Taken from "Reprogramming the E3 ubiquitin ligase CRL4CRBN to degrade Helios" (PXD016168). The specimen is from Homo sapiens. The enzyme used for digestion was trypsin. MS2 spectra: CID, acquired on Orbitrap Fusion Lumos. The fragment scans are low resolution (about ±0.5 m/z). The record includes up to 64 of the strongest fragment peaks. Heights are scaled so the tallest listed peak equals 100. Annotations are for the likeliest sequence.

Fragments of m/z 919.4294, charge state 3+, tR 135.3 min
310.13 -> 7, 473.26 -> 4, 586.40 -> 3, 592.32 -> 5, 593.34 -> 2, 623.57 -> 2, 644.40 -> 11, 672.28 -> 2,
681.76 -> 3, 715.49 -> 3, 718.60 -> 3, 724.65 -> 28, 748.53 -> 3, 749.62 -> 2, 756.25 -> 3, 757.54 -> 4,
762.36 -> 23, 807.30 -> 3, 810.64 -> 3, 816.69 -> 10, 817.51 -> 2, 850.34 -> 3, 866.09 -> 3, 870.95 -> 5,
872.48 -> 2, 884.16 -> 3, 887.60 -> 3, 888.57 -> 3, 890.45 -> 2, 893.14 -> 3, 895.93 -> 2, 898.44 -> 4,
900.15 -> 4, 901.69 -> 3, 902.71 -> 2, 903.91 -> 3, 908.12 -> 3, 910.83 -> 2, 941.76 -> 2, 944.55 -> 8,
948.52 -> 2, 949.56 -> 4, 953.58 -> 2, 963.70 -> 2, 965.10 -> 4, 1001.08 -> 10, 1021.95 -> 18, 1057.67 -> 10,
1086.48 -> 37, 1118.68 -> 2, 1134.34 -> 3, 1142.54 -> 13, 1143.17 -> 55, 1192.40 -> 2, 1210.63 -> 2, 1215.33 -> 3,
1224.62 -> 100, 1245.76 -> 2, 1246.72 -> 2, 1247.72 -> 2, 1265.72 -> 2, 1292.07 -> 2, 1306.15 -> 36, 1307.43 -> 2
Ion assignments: y2 +YQ (310.13), y3 +Y (473.26), y4 +L (586.40), y5 +E (715.49), b7 (953.58), b9 +YE (1245.76), b11++ +IH (748.53), b14++ +DGM(+15.99) (908.12), b15++ +N (965.10), b16++ +L (1021.95), b17++ +E (1086.48), b17+++ (724.65), b18++ +L (1142.54), b18+++ (762.36), b19+++ +Y (816.69), b9 isotope (1246.72)
Candidate peptides:
1) (+229.16)-DHVSLGDYEIHDGM(+15.99)NLELYYQ - 90%
Modified residues: a TMT 6/10/11-plex tag on the N-terminus and oxidation on M14
Molecular formula: C119[13C]4H179N28[15N]O41S
Precursor mass error: +0.9 ppm
Explained intensity: 32%
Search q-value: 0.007
Organism: Homo sapiens
Observed mass: 2755.266 Da
Order not shown by the fragments: D1-D7, Y8-E9, I10-H11, D12-M14, Y20-Q21